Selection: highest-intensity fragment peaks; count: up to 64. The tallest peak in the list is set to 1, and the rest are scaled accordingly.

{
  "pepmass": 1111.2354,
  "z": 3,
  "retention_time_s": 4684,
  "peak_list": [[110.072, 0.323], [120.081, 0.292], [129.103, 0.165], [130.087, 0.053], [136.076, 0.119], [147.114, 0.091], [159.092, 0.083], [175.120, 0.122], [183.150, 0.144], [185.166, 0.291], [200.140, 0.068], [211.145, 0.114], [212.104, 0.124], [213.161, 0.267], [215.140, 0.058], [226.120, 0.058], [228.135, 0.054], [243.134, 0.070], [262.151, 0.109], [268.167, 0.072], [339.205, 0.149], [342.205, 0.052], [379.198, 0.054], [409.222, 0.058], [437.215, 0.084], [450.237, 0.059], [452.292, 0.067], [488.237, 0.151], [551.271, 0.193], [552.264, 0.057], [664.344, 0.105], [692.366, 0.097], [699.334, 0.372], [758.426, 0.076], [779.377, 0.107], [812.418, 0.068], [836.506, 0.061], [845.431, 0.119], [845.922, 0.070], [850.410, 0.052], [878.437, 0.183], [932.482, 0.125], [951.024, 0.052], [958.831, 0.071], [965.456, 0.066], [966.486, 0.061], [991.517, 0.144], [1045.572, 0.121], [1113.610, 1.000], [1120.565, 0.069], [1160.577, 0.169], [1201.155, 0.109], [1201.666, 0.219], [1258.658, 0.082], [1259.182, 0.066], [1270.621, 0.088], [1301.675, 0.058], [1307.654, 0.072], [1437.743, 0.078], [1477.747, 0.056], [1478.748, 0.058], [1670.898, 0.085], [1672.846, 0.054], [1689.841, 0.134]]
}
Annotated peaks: 147.114 y(1), 488.237 y(4), 699.334 y(6), 812.418 y(7), 1160.577 y(10), 1307.654 y(11), 1477.747 y(13), 1689.841 y(15), 845.431 y(15)^2+, 966.486 y(17)^2+, 213.161 b(2), 342.205 b(3), 129.103 y(1)-H2O, 130.087 y(1)-NH3, 185.166 a(2), 268.167 int(PLG), 339.205 int(PLGA), 452.292 int(PLGAI), 110.072 immonium H, 120.081 immonium F, 1478.748 y(13) iso1
First choice: VLEPLGAITSGSQFLEPDGLFPNHIPNPEDK, 90%
Mods: none | Monoisotopic mass: 3330.6772 Da | Bond coverage: 11 of 30 | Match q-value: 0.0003 | Observed mass: 3330.684 Da | Residues the ladder does not order: V1-L2, P4-F14, L15-E16, P17-D18, G19-L20, P22-H24, P26-N27, P28-D30

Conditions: enzyme=trypsin. The fragments were produced by HCD.